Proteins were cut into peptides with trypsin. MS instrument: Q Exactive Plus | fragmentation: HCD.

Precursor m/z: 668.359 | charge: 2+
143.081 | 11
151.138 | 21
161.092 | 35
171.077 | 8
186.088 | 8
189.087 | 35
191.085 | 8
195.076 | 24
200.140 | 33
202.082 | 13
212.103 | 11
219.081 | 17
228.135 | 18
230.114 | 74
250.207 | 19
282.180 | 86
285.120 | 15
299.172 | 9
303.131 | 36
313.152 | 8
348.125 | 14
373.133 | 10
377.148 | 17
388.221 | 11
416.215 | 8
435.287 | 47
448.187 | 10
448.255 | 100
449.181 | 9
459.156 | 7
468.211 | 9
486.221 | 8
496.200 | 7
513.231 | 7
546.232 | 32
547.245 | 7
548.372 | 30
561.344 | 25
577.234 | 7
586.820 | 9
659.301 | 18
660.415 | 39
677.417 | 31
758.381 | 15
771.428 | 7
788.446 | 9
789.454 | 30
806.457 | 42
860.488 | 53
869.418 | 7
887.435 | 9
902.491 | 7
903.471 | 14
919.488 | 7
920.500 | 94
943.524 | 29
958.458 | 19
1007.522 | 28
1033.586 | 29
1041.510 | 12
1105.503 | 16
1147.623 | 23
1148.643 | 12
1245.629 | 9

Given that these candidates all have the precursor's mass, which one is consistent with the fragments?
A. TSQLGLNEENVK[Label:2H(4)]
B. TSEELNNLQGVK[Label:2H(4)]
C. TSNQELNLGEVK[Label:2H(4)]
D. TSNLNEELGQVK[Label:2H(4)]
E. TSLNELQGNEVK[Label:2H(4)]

The answer is D.

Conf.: firm, 99%
Assignments: 151.138 = y1; 161.092 = a2; 171.077 = b2-H2O; 189.087 = b2; 250.207 = y2; 285.120 = b3-H2O; 299.172 = int(LGQ); 303.131 = b3; 388.221 = a4; 416.215 = b4; 435.287 = y4; 486.221 = int(LNEE); 513.231 = b5-NH3; 548.372 = y5; 659.301 = b6; 677.417 = y6; 788.446 = y7-H2O; 806.457 = y7; 902.491 = y8-H2O; 903.471 = y8-NH3; 920.500 = y8; 958.458 = b9; 1033.586 = y9; 1147.623 = y10